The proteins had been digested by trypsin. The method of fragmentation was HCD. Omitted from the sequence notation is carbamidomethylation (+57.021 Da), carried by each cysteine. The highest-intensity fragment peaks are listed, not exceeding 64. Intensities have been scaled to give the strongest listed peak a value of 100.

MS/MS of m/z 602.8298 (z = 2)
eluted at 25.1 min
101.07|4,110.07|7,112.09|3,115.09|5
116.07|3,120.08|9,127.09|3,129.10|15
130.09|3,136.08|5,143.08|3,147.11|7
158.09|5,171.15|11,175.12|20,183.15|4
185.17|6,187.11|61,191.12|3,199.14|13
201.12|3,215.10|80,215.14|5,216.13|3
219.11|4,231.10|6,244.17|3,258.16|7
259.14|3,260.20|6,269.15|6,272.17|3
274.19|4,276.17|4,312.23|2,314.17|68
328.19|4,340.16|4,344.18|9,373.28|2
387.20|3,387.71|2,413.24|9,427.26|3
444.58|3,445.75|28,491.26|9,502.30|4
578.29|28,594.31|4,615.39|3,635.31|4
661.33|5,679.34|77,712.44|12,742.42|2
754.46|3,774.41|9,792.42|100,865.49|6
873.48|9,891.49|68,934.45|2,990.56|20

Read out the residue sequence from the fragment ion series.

The precursor m/z of 602.8298 at charge 2+ translates to a neutral mass of 1203.645 Da.

The y series is read from the C-terminus and starts from water plus a proton (19.018):
y1 175.12: +156.10 = R
y2 276.17: +101.05 = T
y4 491.26: +215.09 = possibly N + T, or Q + S (order not shown)
y5 578.29: +87.03 = S
y6 679.34: +101.05 = T
y7 792.42: +113.08 = L/I
y8 891.49: +99.07 = V
y9 990.56: +99.07 = V
Intact peptide (MH+) less the final y ion: 214.09 = possibly D + V (order not shown)

Reading from the N-terminal end, the b series starts at a proton (1.007):
b2 215.10: +214.09 = possibly D + V (order not shown)
b3 314.17: +99.07 = V
b4 413.24: +99.07 = V

These steps get as far as <gap 214.09>VVLTS<gap 215.09>TR, leaving the gaps open. I and L are not distinguished.

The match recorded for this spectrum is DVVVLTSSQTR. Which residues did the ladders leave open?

214.09 Da is DV, whose residues add up to 214.095.
215.09 Da is SQ, whose residues add up to 215.091.
The whole peptide comes to 1203.646 Da, against 1203.645 measured.

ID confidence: almost certain, 99%
Peaks accounted for:
y7	792.42
b2	215.10
y6	679.34
b3	314.17
y8	891.49
a2	187.11
y5	578.29
y1	175.12
y9	990.56
int VV	199.14
int VV-CO	171.15
y4	491.26
b4	413.24
y7-H2O	774.41
y8-H2O	873.48
y2-H2O	258.16
y6-H2O	661.33
y1-NH3	158.09
int LT	215.14
Q immonium	101.07
parent-NH3++	594.31
y2	276.17
R-NH3 immonium	112.09
y2-NH3	259.14
y3-NH3	387.20
y7-H2O++	387.71
int VVL	312.23